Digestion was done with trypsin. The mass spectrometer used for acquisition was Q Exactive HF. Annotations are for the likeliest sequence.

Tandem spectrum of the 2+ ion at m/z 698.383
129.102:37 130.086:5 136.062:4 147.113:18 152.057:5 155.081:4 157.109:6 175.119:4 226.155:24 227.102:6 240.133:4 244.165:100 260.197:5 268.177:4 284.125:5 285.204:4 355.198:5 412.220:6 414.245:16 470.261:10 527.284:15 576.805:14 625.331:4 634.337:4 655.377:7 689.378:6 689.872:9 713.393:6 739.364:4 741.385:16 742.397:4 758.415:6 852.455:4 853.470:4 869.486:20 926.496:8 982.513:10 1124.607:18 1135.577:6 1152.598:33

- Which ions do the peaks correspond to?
  y1: 147.113
y2: 244.165
y4: 470.261
y5: 527.284
y6: 655.377
y9: 982.513
b2: 285.204
b3: 414.245
b6: 741.385
b7: 869.486
b8: 926.496
b10: 1152.598
b10 2+: 576.805
b11 2+: 625.331
y1-H2O: 129.102
y1-NH3: 130.086
y2-H2O: 226.155
y3-H2O: 355.198
b2-NH3: 268.177
b7-NH3: 852.455
b10-NH3: 1135.577
a6: 713.393
a10: 1124.607
prec-H2O 2+: 689.378
prec-NH3 2+: 689.872
GP internal: 155.081
EP internal: 227.102
GPE internal: 284.125
EKGP internal: 412.220

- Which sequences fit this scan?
  RKEPTEKGPEPK
Estimated probability: 0.99